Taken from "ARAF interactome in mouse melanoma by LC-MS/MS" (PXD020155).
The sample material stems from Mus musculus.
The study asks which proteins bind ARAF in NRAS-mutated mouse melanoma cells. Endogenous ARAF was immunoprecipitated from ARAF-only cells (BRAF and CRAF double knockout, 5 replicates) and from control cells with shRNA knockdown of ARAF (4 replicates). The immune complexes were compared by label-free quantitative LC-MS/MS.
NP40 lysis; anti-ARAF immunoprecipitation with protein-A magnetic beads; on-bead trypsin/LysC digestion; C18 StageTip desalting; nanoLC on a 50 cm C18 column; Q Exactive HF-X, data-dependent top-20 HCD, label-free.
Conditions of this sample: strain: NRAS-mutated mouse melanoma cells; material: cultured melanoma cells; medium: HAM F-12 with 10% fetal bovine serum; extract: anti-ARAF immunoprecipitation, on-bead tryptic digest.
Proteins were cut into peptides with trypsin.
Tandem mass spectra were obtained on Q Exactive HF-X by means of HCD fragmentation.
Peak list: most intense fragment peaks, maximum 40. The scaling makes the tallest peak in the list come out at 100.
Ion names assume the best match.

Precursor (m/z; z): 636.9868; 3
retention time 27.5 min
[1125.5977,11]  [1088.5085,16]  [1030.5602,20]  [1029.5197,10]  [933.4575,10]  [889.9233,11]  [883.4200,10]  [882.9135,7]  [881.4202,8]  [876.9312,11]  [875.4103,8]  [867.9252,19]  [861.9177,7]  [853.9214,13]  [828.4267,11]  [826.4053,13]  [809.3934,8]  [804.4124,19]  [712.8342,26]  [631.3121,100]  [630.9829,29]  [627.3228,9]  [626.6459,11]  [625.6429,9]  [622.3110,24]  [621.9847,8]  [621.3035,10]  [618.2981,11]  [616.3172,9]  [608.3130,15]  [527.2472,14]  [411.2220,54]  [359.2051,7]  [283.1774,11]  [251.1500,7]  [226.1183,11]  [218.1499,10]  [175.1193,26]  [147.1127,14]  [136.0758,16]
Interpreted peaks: 631.3121: precursor-NH3 3+ | 411.2220: y7 2+ | 630.9829: precursor-H2O 3+ | 712.8342: y13 2+ | 175.1193: y1 | 867.9252: b17 2+ | 804.4124: y7-NH3 | 1088.5085: b11 | 608.3130: y5 | 826.4053: y15 2+ | 889.9233: y17-NH3 2+ | 828.4267: b9 | 933.4575: y8-NH3
Potential peptides:
- LGSGR[+14.0157]GTGQMEGRFTGQR 0.40
Neutral mass: 1907.939 Da